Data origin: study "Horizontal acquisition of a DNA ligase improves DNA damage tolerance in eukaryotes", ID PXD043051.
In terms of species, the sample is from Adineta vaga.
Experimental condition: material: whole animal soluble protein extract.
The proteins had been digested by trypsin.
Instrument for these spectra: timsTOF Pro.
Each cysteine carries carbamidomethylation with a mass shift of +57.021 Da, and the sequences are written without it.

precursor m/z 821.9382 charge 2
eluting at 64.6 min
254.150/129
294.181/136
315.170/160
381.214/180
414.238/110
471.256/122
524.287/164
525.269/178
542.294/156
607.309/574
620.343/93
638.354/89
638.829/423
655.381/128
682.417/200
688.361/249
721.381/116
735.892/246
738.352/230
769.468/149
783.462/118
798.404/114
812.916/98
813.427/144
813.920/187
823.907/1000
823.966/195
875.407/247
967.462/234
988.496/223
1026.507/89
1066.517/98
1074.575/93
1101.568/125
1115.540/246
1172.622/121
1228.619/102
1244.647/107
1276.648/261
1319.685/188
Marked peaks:
* 381.214 = y3
* 471.256 = b5
* 524.287 = b6-H2O
* 525.269 = b6-NH3
* 542.294 = b6
* 607.309 = y5
* 638.354 = b7-NH3
* 655.381 = b7
* 735.892 = y13 2+
* 738.352 = y6
* 813.427 = p-NH3 2+
* 875.407 = y7
* 988.496 = y8
* 1101.568 = y9
* 1172.622 = y10
* 1244.647 = b12-H2O
Match: TALNAALIHMPEFSK
Match confidence: 0.99
Not ruled out: none found
Chemical formula: C74H119N19O21S
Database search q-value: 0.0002
Measured neutral mass: 1641.862 Da
Peptide ends: one end was not made by the enzyme
Residues the ladder does not order: T1-A2, L3-A5, P11-E12, F13-K15